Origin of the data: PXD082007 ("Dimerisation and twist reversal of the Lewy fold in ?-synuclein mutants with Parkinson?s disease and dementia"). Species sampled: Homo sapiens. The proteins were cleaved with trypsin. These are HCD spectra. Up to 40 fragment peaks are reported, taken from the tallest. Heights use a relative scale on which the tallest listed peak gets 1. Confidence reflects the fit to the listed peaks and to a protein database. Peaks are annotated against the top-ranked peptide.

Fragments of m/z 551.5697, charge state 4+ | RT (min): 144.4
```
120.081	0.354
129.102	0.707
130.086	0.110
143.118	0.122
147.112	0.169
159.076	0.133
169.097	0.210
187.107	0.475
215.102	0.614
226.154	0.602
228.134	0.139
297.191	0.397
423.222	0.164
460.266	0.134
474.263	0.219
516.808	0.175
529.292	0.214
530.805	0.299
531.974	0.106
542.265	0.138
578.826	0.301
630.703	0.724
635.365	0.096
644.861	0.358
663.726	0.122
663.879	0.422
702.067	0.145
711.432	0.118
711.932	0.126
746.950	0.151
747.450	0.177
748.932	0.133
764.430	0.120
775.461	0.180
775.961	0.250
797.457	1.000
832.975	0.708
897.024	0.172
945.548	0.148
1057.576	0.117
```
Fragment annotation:
- imm. F, 120.081
- y1-H2O, 129.102
- y1-NH3, 130.086
- y1, 147.112
- int. AP, 169.097
- a2, 187.107
- b2, 215.102
- int. PK, 226.154
- int. GLG, 228.134
- int. PKA, 297.191
- y3, 423.222
- y8++, 529.292
- y14+++, 531.974
- y9++, 578.826
- y17+++, 630.703
- y10++, 635.365
- y18+++, 663.726
- y11++, 663.879
- y19+++, 702.067
- y13++, 748.932
- b8, 764.430
- y14++, 797.457
- y15++, 832.975
- y16++, 897.024
- y17++, 945.548
- y8, 1057.576
Best hit: VDVPKAPGLGLVLERVHFEK, 0.99
Chemical formula: C102H167N27O27
Explained intensity: 77%
Source protein: Pseudouridylate synthase 1 homolog (PUS1, Q9Y606)
Protein positions: 323-342
Precursor neutral mass: 2202.250 Da
Order not shown by the fragments: L13-H17, F18-E19